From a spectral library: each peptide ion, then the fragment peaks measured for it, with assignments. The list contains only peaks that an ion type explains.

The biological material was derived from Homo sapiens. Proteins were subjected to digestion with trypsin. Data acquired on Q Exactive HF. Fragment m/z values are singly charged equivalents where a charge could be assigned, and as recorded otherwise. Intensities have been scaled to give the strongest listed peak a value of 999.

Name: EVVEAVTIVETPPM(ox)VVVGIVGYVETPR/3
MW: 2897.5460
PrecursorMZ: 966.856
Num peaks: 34
171.113 95 internal AV
175.119 203 y1
201.087 90 internal EA
201.124 177 a2
213.161 80 internal IV
215.140 161 internal TI
229.119 400 b2
272.171 224 y2
300.156 190 internal VEA
328.187 356 b3
342.149 222 internal PPM(ox)
373.221 259 y3
399.224 167 internal VVEA
439.220 103 b4-H2O
441.215 221 internal PPM(ox)V
457.238 110 b4
502.255 167 y4
528.264 316 b5
540.286 563 internal PPM(ox)VV
601.334 191 y5
627.329 283 b6
639.351 193 internal PPM(ox)VVV
710.373 193 b7-H2O
764.395 231 y6
816.438 249 y15 2+
821.413 999 y7
823.446 459 b8-H2O
841.467 95 b8
920.490 539 y8
1090.593 705 y10
1189.652 739 y11
1288.726 215 y12
1664.929 525 y16-CH4SO
1728.925 642 y16
Confidence in the match: firm